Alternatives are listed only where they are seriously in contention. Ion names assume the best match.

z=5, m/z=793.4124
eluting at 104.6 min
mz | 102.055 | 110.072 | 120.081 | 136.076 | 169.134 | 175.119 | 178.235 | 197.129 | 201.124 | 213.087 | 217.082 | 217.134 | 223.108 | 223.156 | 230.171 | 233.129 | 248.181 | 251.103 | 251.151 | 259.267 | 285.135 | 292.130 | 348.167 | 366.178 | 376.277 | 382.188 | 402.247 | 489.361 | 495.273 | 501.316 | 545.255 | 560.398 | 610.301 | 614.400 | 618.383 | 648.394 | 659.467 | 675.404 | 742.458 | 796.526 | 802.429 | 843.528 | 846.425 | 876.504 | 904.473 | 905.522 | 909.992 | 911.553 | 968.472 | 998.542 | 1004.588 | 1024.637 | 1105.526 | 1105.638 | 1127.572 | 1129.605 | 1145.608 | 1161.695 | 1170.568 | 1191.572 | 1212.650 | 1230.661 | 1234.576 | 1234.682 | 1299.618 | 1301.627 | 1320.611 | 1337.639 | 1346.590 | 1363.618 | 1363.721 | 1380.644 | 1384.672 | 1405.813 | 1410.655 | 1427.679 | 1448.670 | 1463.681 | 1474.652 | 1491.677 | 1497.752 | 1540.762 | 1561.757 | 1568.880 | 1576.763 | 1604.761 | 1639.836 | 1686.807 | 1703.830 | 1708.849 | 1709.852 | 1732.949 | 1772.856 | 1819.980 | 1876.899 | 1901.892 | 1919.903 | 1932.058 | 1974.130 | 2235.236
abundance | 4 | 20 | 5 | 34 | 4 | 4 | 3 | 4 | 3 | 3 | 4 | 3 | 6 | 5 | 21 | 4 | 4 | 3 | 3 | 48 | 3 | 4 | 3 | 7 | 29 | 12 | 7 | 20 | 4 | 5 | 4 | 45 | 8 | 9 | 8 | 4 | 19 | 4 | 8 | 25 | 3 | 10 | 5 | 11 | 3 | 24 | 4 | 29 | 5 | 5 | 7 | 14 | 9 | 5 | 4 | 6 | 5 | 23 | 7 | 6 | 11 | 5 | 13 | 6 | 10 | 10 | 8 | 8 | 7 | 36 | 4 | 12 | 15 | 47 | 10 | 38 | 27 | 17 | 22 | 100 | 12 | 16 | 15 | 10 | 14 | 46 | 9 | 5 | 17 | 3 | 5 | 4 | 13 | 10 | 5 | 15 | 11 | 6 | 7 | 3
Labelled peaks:
- 376.277: y(1) +K(+229.16)
- 489.361: y(2) +L
- 560.398: y(3) +A
- 659.467: y(4) +V
- 796.526: y(5) +H
- 911.553: y(6) +D
- 1024.637: y(7) +I
- 1161.695: y(8) +H
- 1405.813: y(10) +PF
- 1568.880: y(11) +Y
- 909.992: y(13)^2 +SY
- 1932.058: y(14) +L
- 1732.949: y(25)-H2O^2
- 1901.892: b(13)-NH3
- 366.178: internal HID
- 382.188: internal PFH
- 495.273: internal PFHI
- 545.255: internal YPFH
- 610.301: internal PFHID
- 102.055: imm(E)
- 110.072: imm(H)
- 120.081: imm(F)
- 136.076: imm(Y)
- 230.171: whole tag
Best hit: (+42.01)-M(+15.99)YQK(+229.16)EHEEQIVSEILSYYPFHIDHVALK(+229.16)
Confidence in the match: probable
PTMs: acetylation on the N-terminus, oxidation on M1, a TMT 6/10/11-plex tag on K4 and a TMT 6/10/11-plex tag on K28
Elemental formula: C177[13C]8H278N40[15N]2O52S
Calculated mass: 3962.0330 Da
Mass error: -1.9 ppm
Intensity explained: 33%
Bond coverage: 12 of 27
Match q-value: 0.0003
From protein: Spore coat protein S (cotS, P46914)
Measured neutral mass: 3962.026 Da
Order taken from the database: M1-I14, S16-Y17, P19-F20

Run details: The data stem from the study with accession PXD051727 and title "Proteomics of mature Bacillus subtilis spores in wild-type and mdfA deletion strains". The sample comes from Bacillus subtilis PY79. Conditions of this sample: strain: PY79; material: mature spores; extract: high pH reversed-phase peptide fraction; fraction: 4. Digestion of the proteins employed trypsin. Tandem mass spectra were obtained on Orbitrap Fusion.